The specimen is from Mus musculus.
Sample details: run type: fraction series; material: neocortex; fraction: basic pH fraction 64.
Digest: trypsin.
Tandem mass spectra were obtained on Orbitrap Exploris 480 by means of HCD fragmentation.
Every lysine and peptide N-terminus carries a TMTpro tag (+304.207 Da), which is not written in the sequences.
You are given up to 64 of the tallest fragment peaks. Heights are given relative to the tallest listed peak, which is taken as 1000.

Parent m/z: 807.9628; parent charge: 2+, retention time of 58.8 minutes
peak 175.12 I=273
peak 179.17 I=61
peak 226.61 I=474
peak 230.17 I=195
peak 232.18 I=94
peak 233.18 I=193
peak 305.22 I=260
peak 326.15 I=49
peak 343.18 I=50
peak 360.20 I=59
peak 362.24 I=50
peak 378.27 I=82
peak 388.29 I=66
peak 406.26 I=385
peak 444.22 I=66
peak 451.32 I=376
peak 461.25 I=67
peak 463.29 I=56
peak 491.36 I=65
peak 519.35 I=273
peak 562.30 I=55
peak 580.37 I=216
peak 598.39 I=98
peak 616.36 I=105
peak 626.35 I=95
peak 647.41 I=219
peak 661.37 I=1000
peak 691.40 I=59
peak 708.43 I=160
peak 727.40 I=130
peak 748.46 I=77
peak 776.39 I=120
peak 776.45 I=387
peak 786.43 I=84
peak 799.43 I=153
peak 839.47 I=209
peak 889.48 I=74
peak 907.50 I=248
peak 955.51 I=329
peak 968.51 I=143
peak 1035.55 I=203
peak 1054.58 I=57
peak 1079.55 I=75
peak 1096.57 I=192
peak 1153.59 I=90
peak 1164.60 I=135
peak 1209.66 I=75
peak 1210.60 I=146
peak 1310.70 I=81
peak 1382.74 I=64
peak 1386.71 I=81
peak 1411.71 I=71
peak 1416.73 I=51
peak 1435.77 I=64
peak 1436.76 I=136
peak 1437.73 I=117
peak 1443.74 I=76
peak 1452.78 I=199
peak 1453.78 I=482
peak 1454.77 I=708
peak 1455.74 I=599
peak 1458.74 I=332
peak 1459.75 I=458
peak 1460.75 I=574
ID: TIGNTPM(ox)EK (prob. 75%)
Observed mass: 1613.911 Da
Fragment ions: 305.22 [whole tag], 378.27 [a1], 406.26 [b1], 451.32 [y1], 491.36 [a2], 519.35 [b2], 580.37 [y2], 727.40 [y3], 907.50 [y5-H2O], 1035.55 [b7], 1079.55 [y7-NH3], 1096.57 [y7], 1164.60 [b8], 1209.66 [y8]